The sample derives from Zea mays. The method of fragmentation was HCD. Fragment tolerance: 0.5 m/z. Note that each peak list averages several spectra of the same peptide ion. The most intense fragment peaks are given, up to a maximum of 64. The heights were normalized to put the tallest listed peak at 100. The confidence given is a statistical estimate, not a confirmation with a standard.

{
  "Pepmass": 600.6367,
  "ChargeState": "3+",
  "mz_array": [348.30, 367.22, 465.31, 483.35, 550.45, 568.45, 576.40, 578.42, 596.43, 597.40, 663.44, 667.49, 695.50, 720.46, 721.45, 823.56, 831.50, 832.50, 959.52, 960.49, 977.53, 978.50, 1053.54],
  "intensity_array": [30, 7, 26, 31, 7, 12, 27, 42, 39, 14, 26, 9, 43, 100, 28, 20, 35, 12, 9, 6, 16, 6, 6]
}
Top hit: MLHTIVQEQGSLDNSK - 99%
PTMs: none
Explained intensity: 95%
Labelled peaks: y3 (348.30), y5 (576.40), y6 (663.44), y7 (720.46), y9 (977.53), b4 (483.35), b5 (596.43), b6 (695.50), b7 (823.56), y8-NH3 (831.50), y9-H2O (959.52), b4-H2O (465.31), b5-H2O (578.42), a5 (568.45), a6 (667.49), b5 iso1 (597.40), y7 iso1 (721.45), y8-NH3 iso1 (832.50), y9 iso1 (978.50)